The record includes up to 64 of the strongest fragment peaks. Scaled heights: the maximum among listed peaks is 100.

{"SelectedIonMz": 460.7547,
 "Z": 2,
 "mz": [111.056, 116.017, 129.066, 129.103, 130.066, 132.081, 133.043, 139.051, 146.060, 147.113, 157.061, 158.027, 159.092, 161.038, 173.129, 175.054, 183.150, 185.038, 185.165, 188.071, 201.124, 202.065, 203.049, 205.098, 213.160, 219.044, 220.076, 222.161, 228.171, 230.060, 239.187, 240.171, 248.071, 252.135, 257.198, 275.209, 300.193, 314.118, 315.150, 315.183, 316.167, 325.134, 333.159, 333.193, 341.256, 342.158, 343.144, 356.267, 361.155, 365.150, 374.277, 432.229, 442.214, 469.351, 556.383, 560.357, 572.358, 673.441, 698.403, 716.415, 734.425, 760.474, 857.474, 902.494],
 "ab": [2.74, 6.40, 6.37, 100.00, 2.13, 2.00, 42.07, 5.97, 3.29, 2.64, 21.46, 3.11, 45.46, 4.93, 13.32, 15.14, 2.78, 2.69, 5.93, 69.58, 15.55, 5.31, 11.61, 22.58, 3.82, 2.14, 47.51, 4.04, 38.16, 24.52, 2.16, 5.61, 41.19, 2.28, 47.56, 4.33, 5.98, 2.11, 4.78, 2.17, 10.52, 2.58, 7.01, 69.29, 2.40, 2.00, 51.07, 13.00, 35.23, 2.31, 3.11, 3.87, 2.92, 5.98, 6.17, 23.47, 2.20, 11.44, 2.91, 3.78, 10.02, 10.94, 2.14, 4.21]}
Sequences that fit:
#1 C(+57.02)SIVKKW: 99%
Formula: C42H69N11O10S; Theoretical neutral mass: 919.4950 Da; Explained intensity: 64%; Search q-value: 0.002; Protein match: Small ribosomal subunit protein eS1 (rps-3A, P48154); Protein's organism: Caenorhabditis elegans; Neutral mass: 919.495 Da; Order not shown by the fragments: V4-K5
Assigned peaks: 205.098 is y1, 333.193 is y2, 560.357 is y4, 673.441 is y5, 760.474 is y6, 248.071 is b2, 361.155 is b3, 716.415 is b6, 315.183 is y2-H2O, 316.167 is y2-NH3, 230.060 is b2-H2O, 343.144 is b3-H2O, 442.214 is b4-H2O, 698.403 is b6-H2O, 133.043 is a1, 220.076 is a2, 333.159 is a3, 173.129 is SI-CO internal, 185.165 is IV-CO internal, 201.124 is SI internal, 213.160 is IV internal, 228.171 is VK internal, 257.198 is KK internal, 300.193 is SIV internal, 341.256 is IVK internal, 356.267 is VKK internal, 469.351 is IVKK internal, 159.092 is W immonium

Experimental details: Sample source (organism): Caenorhabditis elegans. Experimental condition: strain: syp-4::ha(ie29); gfp::cosa-1(meIs8); genotype: HA-tagged SYP-4, GFP-tagged COSA-1; material: meiotic nuclei from germline; time: young adult (48 hours after L1); medium: peptone-enriched nematode growth medium with E. coli OP50; treatment: bait: anti-HA antibody (SYP-4::HA); extract: anti-HA immunoprecipitation, in-gel digestion. Proteins were cut into peptides with chymotrypsin.